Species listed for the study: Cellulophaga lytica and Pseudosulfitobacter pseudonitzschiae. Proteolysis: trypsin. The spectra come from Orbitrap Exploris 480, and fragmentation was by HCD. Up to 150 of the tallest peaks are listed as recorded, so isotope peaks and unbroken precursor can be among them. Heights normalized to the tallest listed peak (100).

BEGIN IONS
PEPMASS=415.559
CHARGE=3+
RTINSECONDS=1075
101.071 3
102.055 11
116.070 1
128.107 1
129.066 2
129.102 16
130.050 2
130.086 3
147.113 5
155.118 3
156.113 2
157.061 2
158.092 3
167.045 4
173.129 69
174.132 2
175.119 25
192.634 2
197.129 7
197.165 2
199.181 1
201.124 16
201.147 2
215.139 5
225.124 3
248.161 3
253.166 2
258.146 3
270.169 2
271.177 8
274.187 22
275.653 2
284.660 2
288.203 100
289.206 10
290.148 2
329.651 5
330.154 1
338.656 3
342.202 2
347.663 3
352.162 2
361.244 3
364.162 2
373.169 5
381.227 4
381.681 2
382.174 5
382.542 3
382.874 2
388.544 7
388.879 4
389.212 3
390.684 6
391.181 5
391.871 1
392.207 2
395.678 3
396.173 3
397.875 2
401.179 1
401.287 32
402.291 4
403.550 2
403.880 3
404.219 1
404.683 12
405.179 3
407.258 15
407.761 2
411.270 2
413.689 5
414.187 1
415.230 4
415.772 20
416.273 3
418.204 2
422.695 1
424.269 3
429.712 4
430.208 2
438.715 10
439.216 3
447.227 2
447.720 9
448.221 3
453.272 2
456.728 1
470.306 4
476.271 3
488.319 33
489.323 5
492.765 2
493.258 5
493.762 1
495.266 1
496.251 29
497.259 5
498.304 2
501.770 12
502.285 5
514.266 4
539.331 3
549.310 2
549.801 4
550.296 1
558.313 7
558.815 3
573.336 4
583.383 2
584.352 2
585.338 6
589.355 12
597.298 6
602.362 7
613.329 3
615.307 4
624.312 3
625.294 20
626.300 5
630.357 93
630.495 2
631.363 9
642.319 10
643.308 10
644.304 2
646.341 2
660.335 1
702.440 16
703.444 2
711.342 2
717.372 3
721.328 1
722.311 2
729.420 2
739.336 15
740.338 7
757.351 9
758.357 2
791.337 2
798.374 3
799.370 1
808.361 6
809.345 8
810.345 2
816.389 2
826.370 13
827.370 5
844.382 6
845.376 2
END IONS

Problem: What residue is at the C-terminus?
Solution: Residue: arginine (R).

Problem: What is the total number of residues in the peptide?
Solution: It contains 10 residues.

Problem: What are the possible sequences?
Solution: ELRDENSILR, 99%

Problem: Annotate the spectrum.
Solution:
y1 175.119
y2 288.203
y3 401.287
y3^2 201.147
y4 488.319
y5 602.362
y8^2 501.770
y9^2 558.313
b4 514.266
b5 643.308
b6 757.351
b7 844.382
b7^2 422.695
y1-NH3 158.092
y2-NH3 271.177
y3-NH3^2 192.634
y4-H2O 470.306
y5-H2O 584.352
y5-NH3 585.338
y8-H2O^2 492.765
y8-NH3^2 493.258
y9-H2O^2 549.310
y9-NH3^2 549.801
b2-H2O 225.124
b3-H2O 381.227
b4-H2O 496.251
b5-H2O 625.294
b6-H2O 739.336
b7-H2O 826.370
b7-H2O^2 413.689
a1 102.055
a2 215.139
a5 615.307
a7 816.389
SI-CO internal 173.129
SI internal 201.124
RDE internal 401.179
SI-CO internal+i 174.132
y2+i 289.206
y3+i 402.291
b7-H2O^2+i 414.187
y4+i 489.323
y8-NH3^2+i 493.762
b4-H2O+i 497.259
y9^2+i 558.815
b5-H2O+i 626.300
b6-H2O+i 740.338
b6+i 758.357
b7-H2O+i 827.370
Looks chimeric with: KLLDITK (2+, m/z 415.77): y1 147.113, y2 248.161, y3 361.244, y4 476.271, b5 583.383, y5 589.355, y6 702.440